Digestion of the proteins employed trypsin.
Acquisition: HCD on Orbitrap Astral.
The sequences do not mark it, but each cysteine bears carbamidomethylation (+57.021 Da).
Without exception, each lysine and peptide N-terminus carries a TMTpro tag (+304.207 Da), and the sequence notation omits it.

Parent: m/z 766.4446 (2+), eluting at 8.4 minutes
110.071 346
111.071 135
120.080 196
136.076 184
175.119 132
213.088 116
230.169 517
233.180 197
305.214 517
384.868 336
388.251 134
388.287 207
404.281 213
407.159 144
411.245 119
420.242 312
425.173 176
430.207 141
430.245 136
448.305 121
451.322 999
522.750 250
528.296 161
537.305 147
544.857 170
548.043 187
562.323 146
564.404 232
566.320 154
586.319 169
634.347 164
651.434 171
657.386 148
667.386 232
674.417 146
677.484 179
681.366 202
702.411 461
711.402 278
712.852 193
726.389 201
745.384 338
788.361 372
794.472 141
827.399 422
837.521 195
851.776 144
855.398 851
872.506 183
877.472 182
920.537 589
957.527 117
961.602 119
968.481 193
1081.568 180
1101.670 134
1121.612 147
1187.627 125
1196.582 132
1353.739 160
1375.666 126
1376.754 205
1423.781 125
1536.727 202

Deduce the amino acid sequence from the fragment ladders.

A precursor at m/z 766.4446 with charge 2+ means a neutral mass of 1530.875 Da.

y ladder, read from the C-terminal end, beginning with water plus a proton (19.018):
y1 451.322: +432.304 = K(+304.21)
y2 564.404: +113.082 = L/I
y3 677.484: +113.080 = L/I
y4 837.521: +160.037 = C(+57.02)
Last y -> MH+ (whole peptide): 694.36 = a gap of unknown composition

We read the b series from the N-terminus, starting from a proton (1.007):
b1 420.242: +419.235 = D with the terminal +304.21
b ion 855.398: +435.156 = a gap of unknown composition
b ion 968.481: +113.083 = L/I
b ion 1081.568: +113.087 = L/I
Last b -> MH+ - H2O (whole peptide): 432.30 = K(+304.21)

Across the two ladders, b 420.242 to the complement of y 837.521: 275.13 = possibly F + Q

Partial sequence: D[275.13]CLLK. Any L could be I.

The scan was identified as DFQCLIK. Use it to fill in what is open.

FQ accounts for the 275.13 gap (calc. 275.127).
Whole peptide: calculated 1530.873 Da, measured 1530.875.

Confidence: 0.95
What each peak is:
mz,ion
451.322,y1
564.404,y2
677.484,y3
837.521,y4
420.242,b1
855.398,b4
968.481,b5
1081.568,b6
827.399,a4
120.080,F immonium
305.214,whole tag